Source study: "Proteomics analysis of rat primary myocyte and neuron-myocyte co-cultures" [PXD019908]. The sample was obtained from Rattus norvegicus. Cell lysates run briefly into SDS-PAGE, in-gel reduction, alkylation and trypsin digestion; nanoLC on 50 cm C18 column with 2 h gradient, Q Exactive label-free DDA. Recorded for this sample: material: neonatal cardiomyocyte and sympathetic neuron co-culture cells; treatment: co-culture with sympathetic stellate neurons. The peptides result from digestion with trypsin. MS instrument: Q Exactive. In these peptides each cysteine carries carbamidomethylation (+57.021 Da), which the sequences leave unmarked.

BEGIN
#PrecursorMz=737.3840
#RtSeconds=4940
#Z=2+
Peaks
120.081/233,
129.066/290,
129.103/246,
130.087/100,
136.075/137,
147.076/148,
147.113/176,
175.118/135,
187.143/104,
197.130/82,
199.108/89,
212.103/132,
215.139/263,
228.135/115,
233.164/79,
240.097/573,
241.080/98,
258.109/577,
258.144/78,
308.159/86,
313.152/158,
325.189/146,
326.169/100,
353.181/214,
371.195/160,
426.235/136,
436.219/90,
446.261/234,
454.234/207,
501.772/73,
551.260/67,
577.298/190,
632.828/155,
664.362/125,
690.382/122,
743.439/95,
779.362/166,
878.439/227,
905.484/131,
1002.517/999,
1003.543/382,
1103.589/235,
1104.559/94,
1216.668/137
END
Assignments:
mz,ion
147.113,y1 +K
446.261,y4 +GLE
577.298,y5 +M
690.382,y6 +L
905.484,y8 +SQ
1002.517,y9 +P
501.772,y9++
1103.589,y10 +T
1216.668,y11 +L
258.109,b2 +EQ
371.195,b3 +L
129.103,y1-H2O
130.087,y1-NH3
258.144,y2-H2O
664.362,y12-NH3++
240.097,b2-H2O
241.080,b2-NH3
353.181,b3-H2O
454.234,b4-H2O
187.143,internal LT-CO
197.130,internal LT-H2O
199.108,internal TP
215.139,internal LT
313.152,internal PSQ
426.235,internal PSQL
Leading candidate: EQLTPSQLMGLEK
Confidence: 99%
Modified residues: none | Theoretical neutral mass: 1472.7545 Da | Mass error: -0.7 ppm | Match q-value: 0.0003 | Source protein: Transcription factor A, mitochondrial (Tfam, Q91ZW1) | Residues: 118-130 | Species: Rattus norvegicus | Precursor neutral mass: 1472.753 Da